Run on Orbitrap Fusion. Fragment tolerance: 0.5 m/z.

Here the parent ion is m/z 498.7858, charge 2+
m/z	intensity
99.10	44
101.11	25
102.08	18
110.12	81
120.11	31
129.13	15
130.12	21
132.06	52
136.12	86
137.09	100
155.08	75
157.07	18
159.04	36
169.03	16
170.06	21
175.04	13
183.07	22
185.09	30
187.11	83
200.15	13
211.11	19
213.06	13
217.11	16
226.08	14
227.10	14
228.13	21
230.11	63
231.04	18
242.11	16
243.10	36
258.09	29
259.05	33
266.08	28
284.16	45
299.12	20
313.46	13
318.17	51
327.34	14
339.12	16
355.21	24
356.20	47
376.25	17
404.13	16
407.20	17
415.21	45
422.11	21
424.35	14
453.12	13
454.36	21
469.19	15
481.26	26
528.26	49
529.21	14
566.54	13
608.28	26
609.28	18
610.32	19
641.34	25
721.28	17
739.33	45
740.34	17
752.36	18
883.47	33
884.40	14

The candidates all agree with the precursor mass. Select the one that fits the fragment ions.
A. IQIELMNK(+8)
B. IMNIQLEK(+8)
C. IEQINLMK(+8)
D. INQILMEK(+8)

D. Matches (b and y ions) = 4 for A, 5 for B, 4 for C and 9 for D.

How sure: 99%
Marked peaks: 137.09 is y1-H2O, 155.08 is y1, 200.15 is a2, 211.11 is b2-NH3, 228.13 is b2, 284.16 is y2, 339.12 is b3-NH3, 356.20 is b3, 415.21 is y3, 469.19 is b4, 528.26 is y4, 529.21 is y4 isotope, 641.34 is y5, 752.36 is y6-NH3, 883.47 is y7, 884.40 is y7 isotope